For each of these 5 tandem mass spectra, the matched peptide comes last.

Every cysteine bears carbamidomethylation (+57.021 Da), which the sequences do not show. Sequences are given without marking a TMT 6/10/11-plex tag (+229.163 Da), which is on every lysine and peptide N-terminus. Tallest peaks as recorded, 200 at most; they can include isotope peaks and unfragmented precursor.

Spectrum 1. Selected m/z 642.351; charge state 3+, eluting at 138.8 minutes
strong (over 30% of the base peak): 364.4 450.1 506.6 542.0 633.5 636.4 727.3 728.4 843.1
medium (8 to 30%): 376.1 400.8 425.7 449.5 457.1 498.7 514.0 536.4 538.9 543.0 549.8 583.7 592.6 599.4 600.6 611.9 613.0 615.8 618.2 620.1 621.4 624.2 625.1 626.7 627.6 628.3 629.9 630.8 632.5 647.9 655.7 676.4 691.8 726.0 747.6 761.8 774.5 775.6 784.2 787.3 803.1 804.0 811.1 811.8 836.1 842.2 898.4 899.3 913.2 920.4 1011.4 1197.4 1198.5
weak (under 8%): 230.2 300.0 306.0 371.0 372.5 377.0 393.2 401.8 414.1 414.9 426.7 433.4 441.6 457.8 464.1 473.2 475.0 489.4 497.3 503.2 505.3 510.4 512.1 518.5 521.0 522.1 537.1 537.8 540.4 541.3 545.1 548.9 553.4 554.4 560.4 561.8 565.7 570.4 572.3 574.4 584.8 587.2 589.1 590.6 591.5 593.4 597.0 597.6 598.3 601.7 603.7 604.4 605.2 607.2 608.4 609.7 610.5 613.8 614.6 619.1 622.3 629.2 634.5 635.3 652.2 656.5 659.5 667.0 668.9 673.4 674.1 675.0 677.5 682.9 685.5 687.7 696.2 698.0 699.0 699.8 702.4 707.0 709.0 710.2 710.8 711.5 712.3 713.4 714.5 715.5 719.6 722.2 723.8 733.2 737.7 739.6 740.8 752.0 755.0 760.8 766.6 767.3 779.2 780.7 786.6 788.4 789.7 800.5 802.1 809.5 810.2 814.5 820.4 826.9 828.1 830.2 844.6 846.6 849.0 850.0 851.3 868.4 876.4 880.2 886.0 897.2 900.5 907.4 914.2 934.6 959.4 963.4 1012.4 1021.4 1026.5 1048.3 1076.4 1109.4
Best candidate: SLGLNLALADPPENDR via the M+1 peak - very strong, 99%
Elemental formula: C80[13C]4H139N22[15N]O28
Measured neutral mass: 1924.031 Da (M+1 peak)
Fragment ions: y6 = 727.3 | y6 2+ = 364.4 | y7 = 842.2 | y8 = 913.2 | y8 2+ = 457.1 | y9 2+ = 514.0 | b7 = 898.4 | b8 = 1011.4 | b8 2+ = 506.6 | b9 2+ = 542.0 | b10 = 1197.4 | b10 2+ = 599.4 | b11 2+ = 647.9 | y6 M+1 = 728.4 | y8 M+1 = 914.2

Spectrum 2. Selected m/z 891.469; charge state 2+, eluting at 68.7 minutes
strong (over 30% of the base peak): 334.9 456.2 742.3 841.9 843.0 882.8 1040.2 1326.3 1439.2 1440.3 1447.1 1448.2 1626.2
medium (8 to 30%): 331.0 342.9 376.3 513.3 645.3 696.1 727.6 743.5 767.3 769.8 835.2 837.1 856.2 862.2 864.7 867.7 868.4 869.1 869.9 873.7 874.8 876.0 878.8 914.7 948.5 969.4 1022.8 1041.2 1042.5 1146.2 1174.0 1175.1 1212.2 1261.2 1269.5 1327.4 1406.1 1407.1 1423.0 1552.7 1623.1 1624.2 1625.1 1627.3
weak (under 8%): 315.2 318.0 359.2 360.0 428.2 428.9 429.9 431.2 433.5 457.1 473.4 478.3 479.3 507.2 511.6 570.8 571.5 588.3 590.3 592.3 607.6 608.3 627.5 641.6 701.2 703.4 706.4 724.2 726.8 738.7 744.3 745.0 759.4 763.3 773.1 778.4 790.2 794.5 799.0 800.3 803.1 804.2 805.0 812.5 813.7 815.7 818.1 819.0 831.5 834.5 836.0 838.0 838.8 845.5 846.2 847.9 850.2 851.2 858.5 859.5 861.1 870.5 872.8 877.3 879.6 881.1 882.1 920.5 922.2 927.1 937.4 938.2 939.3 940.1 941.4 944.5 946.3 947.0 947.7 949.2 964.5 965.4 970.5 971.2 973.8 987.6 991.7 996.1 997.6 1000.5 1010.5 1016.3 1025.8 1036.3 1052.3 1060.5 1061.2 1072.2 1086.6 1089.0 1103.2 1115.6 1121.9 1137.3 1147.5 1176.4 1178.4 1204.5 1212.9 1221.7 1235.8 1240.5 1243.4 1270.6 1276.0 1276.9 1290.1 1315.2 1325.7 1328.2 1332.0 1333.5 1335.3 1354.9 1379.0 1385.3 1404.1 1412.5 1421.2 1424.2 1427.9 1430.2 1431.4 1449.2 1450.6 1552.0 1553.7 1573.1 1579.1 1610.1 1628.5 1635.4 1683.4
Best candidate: IIGGGDTATCCAK - very strong, 99%
Elemental formula: C68[13C]8H130N18[15N]2O24S2
Measured neutral mass: 1780.923 Da
Peptide ends: one end was not made by the enzyme
Fragment ions: y1 = 376.3 | y4 = 767.3 | y5 = 868.4 | y6 = 939.3 | y7 = 1040.2 | y9 = 1212.2 | y10 = 1269.5 | y11 = 1326.3 | y12 = 1439.2 | b1 = 342.9 | b2 = 456.2 | b3 = 513.3 | b6 = 742.3 | a2 = 428.2 | b2 M+1 = 457.1 | b6 M+1 = 743.5 | y7 M+1 = 1041.2 | y10 M+1 = 1270.6 | y11 M+1 = 1327.4 | y12 M+1 = 1440.3

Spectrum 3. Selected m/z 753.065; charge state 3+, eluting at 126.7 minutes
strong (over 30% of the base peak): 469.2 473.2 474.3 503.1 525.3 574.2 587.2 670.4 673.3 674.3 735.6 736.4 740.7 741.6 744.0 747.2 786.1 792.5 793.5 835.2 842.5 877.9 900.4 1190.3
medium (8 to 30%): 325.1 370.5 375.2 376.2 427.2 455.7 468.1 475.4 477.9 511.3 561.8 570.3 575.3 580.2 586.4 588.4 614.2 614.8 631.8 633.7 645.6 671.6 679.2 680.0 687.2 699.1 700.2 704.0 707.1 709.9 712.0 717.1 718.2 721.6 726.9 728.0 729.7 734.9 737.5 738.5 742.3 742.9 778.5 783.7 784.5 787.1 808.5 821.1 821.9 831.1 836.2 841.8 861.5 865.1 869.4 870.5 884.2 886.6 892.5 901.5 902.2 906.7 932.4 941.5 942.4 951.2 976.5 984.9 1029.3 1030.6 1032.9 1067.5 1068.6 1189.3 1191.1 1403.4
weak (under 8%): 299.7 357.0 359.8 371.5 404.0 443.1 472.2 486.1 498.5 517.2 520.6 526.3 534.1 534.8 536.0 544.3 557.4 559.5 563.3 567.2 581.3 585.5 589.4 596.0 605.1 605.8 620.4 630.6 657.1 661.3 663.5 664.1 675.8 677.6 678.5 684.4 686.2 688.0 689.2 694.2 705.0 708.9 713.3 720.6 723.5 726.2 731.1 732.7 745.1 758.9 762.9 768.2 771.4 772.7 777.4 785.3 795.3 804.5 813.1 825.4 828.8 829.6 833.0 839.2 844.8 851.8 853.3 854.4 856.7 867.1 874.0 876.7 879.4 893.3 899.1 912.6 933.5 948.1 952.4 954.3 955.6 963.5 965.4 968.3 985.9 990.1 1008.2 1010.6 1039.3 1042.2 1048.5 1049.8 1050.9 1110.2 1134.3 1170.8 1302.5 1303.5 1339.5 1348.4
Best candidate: VNHCLTICENIVAQSLR via the M+1 peak - very strong, 99%
Elemental formula: C92[13C]4H163N28[15N]O29S2
Measured neutral mass: 2256.173 Da (M+1 peak)
Fragment ions: y3 = 375.2 | y4 = 503.1 | y5 = 574.2 | y6 = 673.3 | y7 = 786.1 | y8 = 900.4 | y9 = 1029.3 | y10 = 1189.3 | y11 = 1302.5 | y12 = 1403.4 | b2 = 443.1 | b3 = 580.2 | b5 = 853.3 | b5 2+ = 427.2 | b6 2+ = 477.9 | b7 = 1067.5 | b8 2+ = 614.2 | b10 2+ = 736.4 | b11 2+ = 792.5 | b12 2+ = 841.8 | b13 2+ = 877.9 | b14 2+ = 941.5 | b15 2+ = 984.9 | y5 M+1 = 575.3 | b3 M+1 = 581.3 | y6 M+1 = 674.3 | y7 M+1 = 787.1 | y8 M+1 = 901.5 | y11 M+1 = 1303.5

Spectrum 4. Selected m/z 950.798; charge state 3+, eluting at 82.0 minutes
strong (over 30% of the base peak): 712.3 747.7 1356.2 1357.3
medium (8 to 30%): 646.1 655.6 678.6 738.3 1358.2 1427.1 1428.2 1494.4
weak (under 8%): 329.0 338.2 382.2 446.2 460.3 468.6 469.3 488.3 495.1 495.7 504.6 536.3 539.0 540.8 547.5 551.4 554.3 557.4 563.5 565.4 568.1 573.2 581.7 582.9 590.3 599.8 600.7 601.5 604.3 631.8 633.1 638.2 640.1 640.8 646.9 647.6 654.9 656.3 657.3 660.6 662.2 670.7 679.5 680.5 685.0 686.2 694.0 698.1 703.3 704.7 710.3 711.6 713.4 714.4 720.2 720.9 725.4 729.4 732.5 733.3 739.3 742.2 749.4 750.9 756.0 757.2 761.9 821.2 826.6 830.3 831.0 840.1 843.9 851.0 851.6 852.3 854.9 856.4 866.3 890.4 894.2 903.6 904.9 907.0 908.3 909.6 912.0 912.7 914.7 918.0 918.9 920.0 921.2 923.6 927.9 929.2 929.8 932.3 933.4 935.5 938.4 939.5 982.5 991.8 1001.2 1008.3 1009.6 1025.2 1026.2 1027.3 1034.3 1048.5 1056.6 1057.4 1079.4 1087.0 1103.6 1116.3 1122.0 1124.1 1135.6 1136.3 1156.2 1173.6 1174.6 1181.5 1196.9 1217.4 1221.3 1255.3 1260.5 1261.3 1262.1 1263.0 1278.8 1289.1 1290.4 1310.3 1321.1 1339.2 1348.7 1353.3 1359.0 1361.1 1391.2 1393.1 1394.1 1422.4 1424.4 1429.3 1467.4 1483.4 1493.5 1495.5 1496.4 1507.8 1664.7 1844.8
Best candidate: EELHPTASSQLAPSFSSSSSSSSGPR via the M+1 peak - strong, 90%
Elemental formula: C116[13C]4H190N33[15N]O46
Measured neutral mass: 2849.372 Da (M+1 peak)
Fragment ions: y9 = 851.0 | y11 = 1025.2 | y14 = 1356.2 | y14 2+ = 678.6 | y15 = 1427.1 | b10 2+ = 655.6 | b11 2+ = 712.3 | b12 2+ = 747.7 | b10-H2O 2+ = 646.1 | b4 or b12-H2O 2+ = 738.3 | y11 M+1 = 1026.2 | y14 M+1 = 1357.3 | y15 M+1 = 1428.2

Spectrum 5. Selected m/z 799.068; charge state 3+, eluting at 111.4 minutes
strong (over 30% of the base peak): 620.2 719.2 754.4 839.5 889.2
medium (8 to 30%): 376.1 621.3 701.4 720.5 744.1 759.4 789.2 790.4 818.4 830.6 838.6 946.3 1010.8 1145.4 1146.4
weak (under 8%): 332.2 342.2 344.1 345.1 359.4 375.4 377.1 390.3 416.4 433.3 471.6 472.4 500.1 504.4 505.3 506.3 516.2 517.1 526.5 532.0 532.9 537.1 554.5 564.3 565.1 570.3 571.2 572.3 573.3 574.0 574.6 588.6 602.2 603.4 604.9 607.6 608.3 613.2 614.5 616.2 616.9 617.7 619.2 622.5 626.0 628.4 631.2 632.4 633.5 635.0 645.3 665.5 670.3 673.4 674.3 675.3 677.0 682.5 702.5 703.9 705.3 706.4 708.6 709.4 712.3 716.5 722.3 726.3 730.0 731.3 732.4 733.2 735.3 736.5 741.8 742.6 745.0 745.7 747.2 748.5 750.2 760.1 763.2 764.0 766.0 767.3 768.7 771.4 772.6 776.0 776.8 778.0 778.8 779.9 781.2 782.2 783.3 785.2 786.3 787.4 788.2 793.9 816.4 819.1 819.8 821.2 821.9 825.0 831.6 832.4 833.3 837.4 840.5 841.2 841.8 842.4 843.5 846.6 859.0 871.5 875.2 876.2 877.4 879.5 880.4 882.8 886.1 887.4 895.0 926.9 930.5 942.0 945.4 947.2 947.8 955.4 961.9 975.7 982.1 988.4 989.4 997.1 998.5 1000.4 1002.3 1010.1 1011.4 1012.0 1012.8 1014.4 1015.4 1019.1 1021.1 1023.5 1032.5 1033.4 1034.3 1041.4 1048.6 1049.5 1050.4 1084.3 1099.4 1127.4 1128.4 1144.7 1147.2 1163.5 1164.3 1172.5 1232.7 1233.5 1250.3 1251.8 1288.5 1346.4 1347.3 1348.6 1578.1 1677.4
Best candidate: CPTDELSLSNCAVVN[Deamidated]EK - very strong, 98%
Elemental formula: C94[13C]8H169N23[15N]2O36S2
Measured neutral mass: 2394.182 Da
Fragment ions: y1 = 376.1 | y2 = 505.3 | y3 = 620.2 | y4 = 719.2 | y5 = 818.4 | y6 = 889.2 | y7 = 1049.5 | b6 = 945.4 | b8 = 1145.4 | b12 2+ = 789.2 | b16 2+ = 1010.8 | y3-H2O = 602.2 | y4-H2O = 701.4 | y8-NH3 = 1146.4 | b3-H2O = 570.3 | b7-H2O = 1014.4 | b13 2+ or y13-NH3 2+ = 838.6 | y1 M+1 = 377.1 | y2 M+1 = 506.3 | y3 M+1 = 621.3 | y4-H2O M+1 = 702.5 | b7-H2O M+1 = 1015.4 | y7 M+1 = 1050.4 | y8-NH3 M+1 = 1147.2

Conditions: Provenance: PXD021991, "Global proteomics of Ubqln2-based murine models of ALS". The study covers Homo sapiens and Mus musculus. Protease used: trypsin. Peptides were fragmented with CID. Low-resolution MS/MS; allow 0.5 m/z on fragment masses.